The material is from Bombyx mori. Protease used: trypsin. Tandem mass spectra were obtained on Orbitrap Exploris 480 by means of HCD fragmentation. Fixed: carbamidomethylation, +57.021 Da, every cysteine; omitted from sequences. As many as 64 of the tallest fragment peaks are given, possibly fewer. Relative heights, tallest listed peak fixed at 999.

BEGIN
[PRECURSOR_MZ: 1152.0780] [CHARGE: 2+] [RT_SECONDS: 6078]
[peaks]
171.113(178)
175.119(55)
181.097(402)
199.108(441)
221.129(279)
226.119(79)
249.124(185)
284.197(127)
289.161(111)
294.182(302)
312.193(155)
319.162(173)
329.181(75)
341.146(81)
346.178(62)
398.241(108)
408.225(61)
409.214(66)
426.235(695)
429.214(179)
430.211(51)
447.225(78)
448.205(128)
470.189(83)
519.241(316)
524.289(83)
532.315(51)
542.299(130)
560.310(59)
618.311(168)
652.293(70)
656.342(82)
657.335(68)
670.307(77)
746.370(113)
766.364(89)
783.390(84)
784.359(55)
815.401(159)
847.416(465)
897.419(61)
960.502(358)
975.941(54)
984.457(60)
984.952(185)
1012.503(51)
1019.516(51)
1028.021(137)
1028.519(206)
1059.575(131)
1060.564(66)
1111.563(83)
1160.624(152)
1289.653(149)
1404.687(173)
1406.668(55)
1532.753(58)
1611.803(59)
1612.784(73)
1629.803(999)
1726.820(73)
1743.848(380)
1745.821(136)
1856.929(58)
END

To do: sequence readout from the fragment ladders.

The precursor has m/z 1152.0780 and charge 2+, which gives a neutral mass of 2302.141 Da.

In the y series, reading runs from the C-terminus and begins at water plus a proton (19.018):
y? 319.162: +300.144 = an unassigned stretch
y? 448.205: +129.043 = E
y? 519.241: +71.036 = A
y? 618.311: +99.070 = V
y? 746.370: +128.059 = Q
y? 847.416: +101.046 = T
y? 960.502: +113.086 = L/I
y? 1059.575: +99.073 = V
y? 1160.624: +101.049 = T
y? 1289.653: +129.029 = E
y? 1404.687: +115.034 = D
y? 1532.753: +128.066 = Q
y? 1629.803: +97.050 = P
y? 1743.848: +114.045 = N
y? 1856.929: +113.081 = L/I
Interval from the last y ion to the full peptide (MH+): 446.22 = an unassigned stretch

b series from the N-terminal end, starting value H+ (1.007):
b2 249.124: +248.117 = a mass that would fit F + T
b3 346.178: +97.054 = P
b4 447.225: +101.047 = T
b5 560.310: +113.085 = L/I

Putting the steps together: [248.117]PTLNPQDETVLTQVAE[300.144]. This is not a full sequence. Any L could be I.

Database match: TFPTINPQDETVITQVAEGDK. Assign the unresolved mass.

Gap 248.117 -> TF (248.116)
Gap 300.144 -> GDK (300.143)
Peptide mass: 2302.133 Da (calculated).

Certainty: 99%
Fragment ions:
- int(VA), 171.113
- int(PT-18), 181.097
- int(PT), 199.108
- a2, 221.129
- int(PQ), 226.119
- b2, 249.124
- int(PTI-18), 294.182
- int(PTI), 312.193
- y3, 319.162
- int(TIN), 329.181
- int(PQD), 341.146
- b3, 346.178
- int(PTIN), 426.235
- b4-18, 429.214
- b4, 447.225
- y4, 448.205
- int(PQDE), 470.189
- y5, 519.241
- a5, 532.315
- b5-18, 542.299
- b5, 560.310
- y6, 618.311
- b6-18, 656.342
- int(PQDETV), 670.307
- y7, 746.370
- y15^2+, 815.401
- y8, 847.416
- y9, 960.502
- y19-17^2+, 1019.516
- y19^2+, 1028.021
- y19^2+ isotope, 1028.519
- y10, 1059.575
- y11, 1160.624
- y12, 1289.653
- y13, 1404.687
- y14, 1532.753
- y15-18, 1611.803
- y15-17, 1612.784
- y15, 1629.803
- y16-17, 1726.820
- y16, 1743.848
- y17, 1856.929